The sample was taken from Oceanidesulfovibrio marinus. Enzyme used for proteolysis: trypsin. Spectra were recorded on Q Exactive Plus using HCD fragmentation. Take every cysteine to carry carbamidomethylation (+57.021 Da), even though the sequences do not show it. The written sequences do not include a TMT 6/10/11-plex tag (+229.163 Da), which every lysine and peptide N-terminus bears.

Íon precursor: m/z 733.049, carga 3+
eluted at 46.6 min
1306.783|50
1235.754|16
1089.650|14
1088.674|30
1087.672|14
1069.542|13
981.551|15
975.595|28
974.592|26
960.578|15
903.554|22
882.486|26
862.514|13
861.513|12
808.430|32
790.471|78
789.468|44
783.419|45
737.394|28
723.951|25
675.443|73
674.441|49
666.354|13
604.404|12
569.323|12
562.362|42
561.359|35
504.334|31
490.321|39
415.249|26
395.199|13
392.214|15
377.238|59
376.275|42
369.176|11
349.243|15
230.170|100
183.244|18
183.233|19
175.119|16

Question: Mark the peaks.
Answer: y1 +R 175.119, y6 666.354, y7 +A 737.394, y8 +A 808.430, y10 +NF 1069.542, b2 +AN 415.249, b4 +PG 569.323, b6 +VD 783.419, b7 +V 882.486, b8 +V 981.551, tag ion 230.170

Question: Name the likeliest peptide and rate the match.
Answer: ANPGVDVVM(ox)NFAASGALYR (almost certain)

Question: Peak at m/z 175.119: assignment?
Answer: At m/z 175.119: y1, corresponding to the last residue (R), charge 1+.

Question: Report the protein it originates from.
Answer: Molybdate ABC transporter substrate-binding protein (modA, A0A6P1ZHP4), residues 51 to 69.